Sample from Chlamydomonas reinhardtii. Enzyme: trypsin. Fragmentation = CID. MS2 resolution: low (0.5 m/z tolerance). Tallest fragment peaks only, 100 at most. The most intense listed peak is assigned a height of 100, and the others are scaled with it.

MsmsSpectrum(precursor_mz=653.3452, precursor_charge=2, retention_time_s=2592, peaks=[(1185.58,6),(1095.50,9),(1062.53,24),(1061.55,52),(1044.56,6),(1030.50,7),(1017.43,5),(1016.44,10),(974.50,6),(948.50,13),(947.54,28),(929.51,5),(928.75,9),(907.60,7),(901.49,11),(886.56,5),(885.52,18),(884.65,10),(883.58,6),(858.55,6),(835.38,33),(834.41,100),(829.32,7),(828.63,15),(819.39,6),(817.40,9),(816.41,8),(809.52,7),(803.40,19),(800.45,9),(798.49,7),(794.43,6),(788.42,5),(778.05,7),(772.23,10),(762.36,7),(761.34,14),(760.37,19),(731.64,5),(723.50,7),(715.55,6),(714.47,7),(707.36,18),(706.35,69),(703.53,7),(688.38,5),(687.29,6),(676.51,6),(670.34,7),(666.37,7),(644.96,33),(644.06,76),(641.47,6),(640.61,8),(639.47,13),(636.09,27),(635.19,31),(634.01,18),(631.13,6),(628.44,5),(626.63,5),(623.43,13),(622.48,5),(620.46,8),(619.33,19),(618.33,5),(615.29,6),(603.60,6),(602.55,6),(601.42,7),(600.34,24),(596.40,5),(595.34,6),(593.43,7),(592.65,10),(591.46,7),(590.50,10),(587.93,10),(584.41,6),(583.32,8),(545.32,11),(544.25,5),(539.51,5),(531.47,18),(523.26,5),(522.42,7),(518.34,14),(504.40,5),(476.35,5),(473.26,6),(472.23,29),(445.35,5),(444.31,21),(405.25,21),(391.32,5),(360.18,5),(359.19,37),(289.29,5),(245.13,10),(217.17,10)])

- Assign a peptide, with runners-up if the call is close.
  MINIQSTLTER
P(correct): 0.99

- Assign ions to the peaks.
  217.17 is a2+, 245.13 is b2+, 359.19 is b3+, 360.18 is b3+ iso1, 405.25 is y3+, 444.31 is a4+, 472.23 is b4+, 473.26 is b4+ iso1, 518.34 is y4+, 531.47 is y9++, 583.32 is b5-NH3+, 587.93 is y10++, 600.34 is b5+, 619.33 is y5+, 620.46 is y5+ iso1, 644.06 is prec-H2O++, 670.34 is b6-NH3+, 687.29 is b6+, 706.35 is y6+, 707.36 is y6+ iso1, 760.37 is a7+, 788.42 is b7+, 816.41 is y7-H2O+, 817.40 is y7-NH3+, 834.41 is y7+, 835.38 is y7+ iso1, 901.49 is b8+, 947.54 is y8+, 948.50 is y8+ iso1, 974.50 is a9+, 1044.56 is y9-NH3+, 1061.55 is y9+, 1062.53 is y9+ iso1

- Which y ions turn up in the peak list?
  y3, y4, y5, y6, y7, y8, y9 and y10.

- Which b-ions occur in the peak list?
  b2, b3, b4, b5, b6, b7 and b8.